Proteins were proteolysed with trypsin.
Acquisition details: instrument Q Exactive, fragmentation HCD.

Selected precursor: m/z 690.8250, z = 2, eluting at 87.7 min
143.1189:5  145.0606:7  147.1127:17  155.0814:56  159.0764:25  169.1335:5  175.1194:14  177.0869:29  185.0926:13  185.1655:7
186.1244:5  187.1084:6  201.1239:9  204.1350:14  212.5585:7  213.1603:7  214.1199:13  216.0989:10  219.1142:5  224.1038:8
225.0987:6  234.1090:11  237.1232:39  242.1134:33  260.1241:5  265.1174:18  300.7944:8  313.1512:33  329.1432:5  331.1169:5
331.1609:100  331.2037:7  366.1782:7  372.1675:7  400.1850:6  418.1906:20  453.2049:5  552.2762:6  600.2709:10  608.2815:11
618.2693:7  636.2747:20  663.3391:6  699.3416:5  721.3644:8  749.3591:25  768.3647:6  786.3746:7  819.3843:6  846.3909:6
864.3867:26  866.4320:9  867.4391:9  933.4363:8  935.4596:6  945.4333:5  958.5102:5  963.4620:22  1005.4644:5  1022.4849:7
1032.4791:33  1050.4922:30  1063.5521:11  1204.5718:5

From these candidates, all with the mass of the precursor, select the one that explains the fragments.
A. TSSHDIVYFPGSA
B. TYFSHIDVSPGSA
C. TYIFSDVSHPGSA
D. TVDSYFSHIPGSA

B
Count the b and y ions that match: 5 for A, 11 for B, 6 for C and 6 for D.

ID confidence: very strong
Peak assignments:
m/z 145.0606: int GS
m/z 155.0814: int PG
m/z 159.0764: y2-H2O
m/z 177.0869: y2
m/z 185.0926: int SP
m/z 187.1084: int VS
m/z 216.0989: y3-H2O
m/z 224.1038: int SPG-H2O
m/z 225.0987: int SH
m/z 234.1090: y3
m/z 237.1232: a2
m/z 242.1134: int SPG
m/z 265.1174: b2
m/z 313.1512: y4-H2O
m/z 329.1432: int SPGS
m/z 331.1609: y4
m/z 366.1782: b6-H2O^2
m/z 372.1675: int FSH
m/z 400.1850: y5-H2O
m/z 418.1906: y5
m/z 608.2815: a5
m/z 618.2693: b5-H2O
m/z 636.2747: b5
m/z 721.3644: a6
m/z 749.3591: b6
m/z 846.3909: b7-H2O
m/z 864.3867: b7
m/z 935.4596: a8
m/z 945.4333: b8-H2O
m/z 963.4620: b8
m/z 1032.4791: b9-H2O
m/z 1050.4922: b9
m/z 1204.5718: b11